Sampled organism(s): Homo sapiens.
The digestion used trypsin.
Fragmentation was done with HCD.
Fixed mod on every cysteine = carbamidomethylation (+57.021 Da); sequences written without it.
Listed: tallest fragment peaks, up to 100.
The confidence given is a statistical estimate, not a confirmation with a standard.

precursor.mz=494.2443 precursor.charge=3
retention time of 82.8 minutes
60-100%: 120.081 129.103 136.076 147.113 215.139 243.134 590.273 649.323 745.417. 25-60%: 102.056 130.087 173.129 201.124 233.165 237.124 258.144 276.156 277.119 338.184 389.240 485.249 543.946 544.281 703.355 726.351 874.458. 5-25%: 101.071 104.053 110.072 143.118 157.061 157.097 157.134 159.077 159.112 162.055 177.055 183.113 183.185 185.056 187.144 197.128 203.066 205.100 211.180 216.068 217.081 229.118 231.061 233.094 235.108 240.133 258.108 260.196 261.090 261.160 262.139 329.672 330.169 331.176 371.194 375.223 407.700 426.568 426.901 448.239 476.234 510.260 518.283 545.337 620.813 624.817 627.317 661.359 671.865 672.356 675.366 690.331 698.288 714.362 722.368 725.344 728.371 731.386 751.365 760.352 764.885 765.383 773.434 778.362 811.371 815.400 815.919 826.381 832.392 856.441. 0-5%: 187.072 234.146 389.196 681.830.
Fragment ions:
* 147.113 = y1
* 276.156 = y2
* 389.240 = y3
* 518.283 = y4
* 649.323 = y5
* 778.362 = y6
* 624.817 = y10 2+
* 690.331 = y11 2+
* 233.094 = b2
* 389.196 = b3
* 476.234 = b4
* 590.273 = b5
* 703.355 = b6
* 832.392 = b7
* 129.103 = y1-H2O
* 130.087 = y1-NH3
* 258.144 = y2-H2O
* 760.352 = y6-H2O
* 681.830 = y11-NH3 2+
* 407.700 = b7-H2O 2+
* 205.100 = a2
* 675.366 = a6
* 102.056 = immonium E
* 104.053 = immonium M
Top hit: TMRSNLEMEIEK
Probability correct: 99%
PTMs: none; Elemental formula: C60H105N17O22S2; Calculated monoisotopic mass: 1479.7062 Da; Precursor mass error: +3.3 ppm; Explained intensity: 32%; Cleavages seen: 11 of 11; Protein: CD2-associated protein (CD2AP, Q9Y5K6); Protein positions: 620-631; Precursor neutral mass: 1479.711 Da